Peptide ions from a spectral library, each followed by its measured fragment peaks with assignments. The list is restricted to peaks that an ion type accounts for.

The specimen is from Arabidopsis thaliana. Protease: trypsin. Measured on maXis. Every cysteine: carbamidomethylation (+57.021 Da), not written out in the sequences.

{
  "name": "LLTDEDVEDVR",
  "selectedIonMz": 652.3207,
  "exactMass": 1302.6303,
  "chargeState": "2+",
  "masses": [274.186, 518.258, 587.276, 617.329, 732.349, 861.388, 976.430, 1077.469, 1190.556],
  "heights": [473, 251, 287, 561, 491, 556, 444, 999, 252],
  "assignment": ["y2", "y4", "y10-17^2", "y5", "y6", "y7", "y8", "y9", "y10"]
}
How sure: 99%